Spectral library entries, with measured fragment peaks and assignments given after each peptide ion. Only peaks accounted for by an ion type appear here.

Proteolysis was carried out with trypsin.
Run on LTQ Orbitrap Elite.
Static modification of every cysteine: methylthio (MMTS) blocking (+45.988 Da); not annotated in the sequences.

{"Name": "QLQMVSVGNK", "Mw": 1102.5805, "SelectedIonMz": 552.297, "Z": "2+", "mz_array": [543.291, 353.181, 504.278, 734.387, 862.445, 603.343, 214.154, 147.112, 318.177, 242.149, 101.072, 417.245, 484.222, 130.086, 261.156, 669.342, 582.308, 939.467], "intensity_array": [100, 61, 58, 48, 45, 38, 31, 26, 23, 15, 14, 12, 9, 9, 7, 6, 5, 5], "ion": ["parent-18^2", "b3-17", "y5", "y7", "y8", "y6", "a2", "y1", "y3", "b2", "a1", "y4", "b4-17", "y1-17", "y2", "b6-18", "b5-18", "b9-18"]}
Assignment confidence: high

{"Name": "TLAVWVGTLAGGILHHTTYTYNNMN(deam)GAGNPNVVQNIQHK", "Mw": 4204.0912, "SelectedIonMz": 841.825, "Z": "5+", "mz_array": [795.904, 187.144, 286.175, 215.139, 588.829, 1176.648, 861.424, 385.245, 738.390, 1179.239, 866.490, 1242.641, 159.092, 674.361, 767.417, 571.325, 918.446, 1185.616, 1088.858, 709.881, 975.461, 284.177, 1065.178, 1212.264, 670.395, 639.362, 104.053, 965.560, 136.076, 1038.055, 574.617, 1159.623, 553.315, 645.852, 543.332, 652.385, 580.315], "intensity_array": [100, 96, 80, 64, 39, 34, 28, 27, 27, 25, 22, 22, 18, 16, 15, 13, 12, 12, 11, 11, 10, 10, 10, 8, 8, 8, 7, 7, 6, 6, 6, 5, 5, 5, 5, 5, 5], "ion": ["y15^2", "a2", "b3", "b2", "y10^2", "y10", "y16^2", "b4", "y14^2", "y33^3", "y7", "b23^2", "imm(W)", "y12^2", "y6", "b5", "y17^2", "b22^2", "y30^3", "y13^2", "y18^2", "y2", "y29^3", "y34^3", "b6", "y5", "imm(M)", "y8", "imm(Y)", "b20-18^2", "y16^3", "y10-17", "b5-18", "y11^2", "a5", "b6-18", "y10-17^2"]}
Assignment confidence: high

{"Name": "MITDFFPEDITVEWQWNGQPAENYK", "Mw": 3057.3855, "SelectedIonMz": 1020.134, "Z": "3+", "mz_array": [721.352, 159.092, 1206.547, 906.432, 755.345, 424.219, 245.132, 315.145, 608.277, 1520.696, 1334.612, 364.150, 342.130, 461.206, 553.262, 1189.529, 455.214, 310.176, 120.081, 704.331, 1317.579, 1538.704, 136.076, 1096.467, 1649.733, 1292.587, 727.350, 147.113, 655.333, 832.387, 346.177, 330.165, 511.218, 1391.646, 412.184], "intensity_array": [100, 57, 40, 30, 23, 18, 16, 16, 14, 13, 12, 12, 11, 11, 11, 10, 10, 10, 9, 9, 9, 9, 8, 8, 8, 7, 7, 7, 7, 7, 7, 6, 6, 6, 6], "ion": ["y6", "imm(W)", "y10", "y8", "b6", "y3", "b2", "int(WQ)", "b5", "y12", "y11", "int(TDF)", "int(PED)", "b4", "y4", "y10-17", "int(PEDI)", "y2", "imm(F)", "y6-17", "y11-17", "b13", "imm(Y)", "b9", "y13", "b11-18", "a6", "y1", "int(PEDITV)", "y7-17", "b3", "int(ITD)", "int(TDFF)", "b12-18", "int(PAEN)"]}
Assignment confidence: high

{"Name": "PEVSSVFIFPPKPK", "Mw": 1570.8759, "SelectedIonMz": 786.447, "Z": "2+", "mz_array": [566.365, 227.102, 973.587, 1246.721, 1345.789, 713.435, 326.170, 323.207, 244.164, 1159.688, 826.520, 199.107, 1072.656, 581.292, 413.202, 746.372, 482.224, 1006.525, 500.234, 1474.829, 599.303, 859.456, 395.191, 673.402, 728.360, 571.308, 777.442, 841.442, 737.918, 988.515, 298.175, 421.207, 256.128, 120.080, 129.101, 372.262, 385.209, 187.107, 274.138, 147.111], "intensity_array": [100, 78, 71, 62, 44, 44, 42, 34, 29, 27, 23, 23, 22, 20, 18, 14, 13, 13, 11, 11, 10, 10, 7, 7, 6, 6, 6, 5, 5, 4, 4, 3, 3, 3, 2, 2, 2, 2, 2, 2], "ion": ["y5", "b2", "y8", "y11", "y12", "y6", "b3", "int(PPK)", "y2", "y10", "y7", "a2", "y9", "b6-18", "b4", "b7", "b5-18", "b9", "b5", "y13", "b6", "b8", "b4-18", "y12^2", "b7-18", "a6", "parent-18^2", "b8-18", "y13^2", "b9-18", "a3", "int(SSVF)", "int(VSS-18)", "imm(F)", "y1-18", "y3", "a4", "int(VS)", "int(VSS)", "y1"]}
Assignment confidence: high